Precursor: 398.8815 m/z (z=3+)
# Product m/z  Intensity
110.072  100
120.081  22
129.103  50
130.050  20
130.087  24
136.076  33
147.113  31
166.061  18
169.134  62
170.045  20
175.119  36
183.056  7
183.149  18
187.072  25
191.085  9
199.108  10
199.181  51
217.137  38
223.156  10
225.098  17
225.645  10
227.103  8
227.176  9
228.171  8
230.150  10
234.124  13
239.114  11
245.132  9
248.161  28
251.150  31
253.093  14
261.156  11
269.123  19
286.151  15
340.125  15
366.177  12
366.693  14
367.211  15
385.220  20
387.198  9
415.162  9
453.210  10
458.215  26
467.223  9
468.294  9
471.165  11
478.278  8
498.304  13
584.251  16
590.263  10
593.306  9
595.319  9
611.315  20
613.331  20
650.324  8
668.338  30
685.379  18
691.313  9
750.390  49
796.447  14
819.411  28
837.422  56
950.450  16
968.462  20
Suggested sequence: ILMSHDIHTK
How sure: near certain, 99%
Chemical formula: C52H87N15O15S
Calculated monoisotopic mass: 1193.6227 Da
Intensity explained: 47%
Cleavages seen: 8 of 9
Measured neutral mass: 1193.623 Da
Order not shown by the fragments: none
Peak assignments:
- y1, 147.113
- y2, 248.161
- y3, 385.220
- y4, 498.304
- y5, 613.331
- y6, 750.390
- y7, 837.422
- y8, 968.462
- b2, 227.176
- y1-H2O, 129.103
- y1-NH3, 130.087
- y2-H2O, 230.150
- y3-H2O, 367.211
- y5-H2O, 595.319
- y6-H2O^2+, 366.693
- y7-H2O, 819.411
- y8-H2O, 950.450
- a2, 199.181
- int SHD, 340.125
- int HDI, 366.177
- int SHDI, 453.210
- int DIHT, 467.223
- int MSHD, 471.165
- imm. H, 110.072

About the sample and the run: Organisms in this study: Spodoptera frugiperda and Trichoplusia ni. Sample conditions: strain: Sf21; material: cells; extract: tryptic peptides, high pH reversed-phase prefractionated; method: MaxQuant Andromeda peak list, HCD FTMS. Peptides were produced with trypsin as the protease. Processing: isotope clusters collapsed and converted to charge 1; other peaks left as measured.